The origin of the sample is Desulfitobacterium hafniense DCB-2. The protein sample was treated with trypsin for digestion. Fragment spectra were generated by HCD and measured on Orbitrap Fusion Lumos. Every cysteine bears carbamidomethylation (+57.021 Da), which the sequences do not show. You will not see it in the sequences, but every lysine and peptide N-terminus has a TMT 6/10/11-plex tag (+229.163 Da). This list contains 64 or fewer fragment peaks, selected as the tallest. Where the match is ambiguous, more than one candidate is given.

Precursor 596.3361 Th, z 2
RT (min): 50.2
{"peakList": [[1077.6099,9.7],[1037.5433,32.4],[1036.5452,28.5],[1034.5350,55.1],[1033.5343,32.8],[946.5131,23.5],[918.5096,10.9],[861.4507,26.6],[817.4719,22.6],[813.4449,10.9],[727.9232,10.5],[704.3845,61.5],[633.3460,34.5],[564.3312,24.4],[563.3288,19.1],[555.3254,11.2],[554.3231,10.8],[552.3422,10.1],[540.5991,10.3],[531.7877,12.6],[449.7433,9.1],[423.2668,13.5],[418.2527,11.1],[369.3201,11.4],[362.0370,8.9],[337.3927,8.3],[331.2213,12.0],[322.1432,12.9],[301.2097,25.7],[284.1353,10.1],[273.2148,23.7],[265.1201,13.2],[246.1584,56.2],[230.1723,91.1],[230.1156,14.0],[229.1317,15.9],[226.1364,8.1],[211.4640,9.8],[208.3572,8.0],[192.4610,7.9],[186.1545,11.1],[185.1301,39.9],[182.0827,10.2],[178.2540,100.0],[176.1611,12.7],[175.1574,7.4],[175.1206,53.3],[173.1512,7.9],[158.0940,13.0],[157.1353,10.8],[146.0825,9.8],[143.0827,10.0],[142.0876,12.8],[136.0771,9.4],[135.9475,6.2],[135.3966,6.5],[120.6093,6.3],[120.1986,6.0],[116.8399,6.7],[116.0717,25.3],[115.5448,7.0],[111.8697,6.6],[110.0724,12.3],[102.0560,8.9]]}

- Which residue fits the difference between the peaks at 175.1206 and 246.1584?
  Observed difference: 71.0378. Matching residue: alanine (A). Residue mass: 71.0371.

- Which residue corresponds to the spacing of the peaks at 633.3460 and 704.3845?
  The residue matching the gap of 71.0385 is alanine (A), residue mass 71.0371.

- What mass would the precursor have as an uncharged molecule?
  The expression (m/z − 1.00728) × 2 evaluates to 1190.658 Da.

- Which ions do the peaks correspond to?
  175.1206	y1 +R
246.1584	y2 +A
861.4507	y8
331.2213	b1 +T
418.2527	b2 +S
633.3460	b4 +SQ
704.3845	b5 +A
817.4719	b6 +L
946.5131	b7 +E
158.0940	y1-NH3
229.1317	y2-NH3
102.0560	imm(E)
230.1723	tag ion

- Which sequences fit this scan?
  TSSQALEAR (very high)

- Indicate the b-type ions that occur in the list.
  b1, b2, b4, b5, b6 and b7.

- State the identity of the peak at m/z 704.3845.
  The peak at m/z 704.3845 belongs to b5, i.e. the first 5 residues (TSSQA), charge 1+.

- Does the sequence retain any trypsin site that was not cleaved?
  No missed cleavages.

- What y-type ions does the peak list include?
  y1, y2 and y8.